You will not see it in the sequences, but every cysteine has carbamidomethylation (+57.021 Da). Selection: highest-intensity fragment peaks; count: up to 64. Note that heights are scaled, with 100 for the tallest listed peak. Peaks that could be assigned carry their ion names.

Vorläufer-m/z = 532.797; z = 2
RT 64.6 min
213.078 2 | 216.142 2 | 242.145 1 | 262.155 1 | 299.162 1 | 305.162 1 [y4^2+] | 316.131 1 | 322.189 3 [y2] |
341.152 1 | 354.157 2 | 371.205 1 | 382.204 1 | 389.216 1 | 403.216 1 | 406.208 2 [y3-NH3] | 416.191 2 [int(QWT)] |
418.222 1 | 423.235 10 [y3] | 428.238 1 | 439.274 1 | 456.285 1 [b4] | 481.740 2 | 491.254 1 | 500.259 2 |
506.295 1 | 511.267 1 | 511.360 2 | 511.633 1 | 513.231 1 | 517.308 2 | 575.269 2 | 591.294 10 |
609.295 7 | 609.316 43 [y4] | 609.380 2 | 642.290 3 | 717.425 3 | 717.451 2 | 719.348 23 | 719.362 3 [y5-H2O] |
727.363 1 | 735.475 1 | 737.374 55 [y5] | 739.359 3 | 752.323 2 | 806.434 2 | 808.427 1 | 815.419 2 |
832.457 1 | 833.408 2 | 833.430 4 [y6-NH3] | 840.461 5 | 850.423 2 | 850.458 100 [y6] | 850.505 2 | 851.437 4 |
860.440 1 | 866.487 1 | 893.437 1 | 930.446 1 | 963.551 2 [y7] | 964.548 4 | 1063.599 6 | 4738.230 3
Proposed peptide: TILQWTFR [99%]
PTMs: none
Share of listed intensity explained: 63%
Bonds covered: 6 of 7
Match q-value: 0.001
Neutral mass: 1063.579 Da
Order taken from the database: F7-R8

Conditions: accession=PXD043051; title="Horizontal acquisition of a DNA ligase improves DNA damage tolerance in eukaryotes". The sample was prepared from Adineta vaga. Conditions of this sample: material: whole animal soluble protein extract. Digestion: trypsin. Mass spectrometer: timsTOF Pro.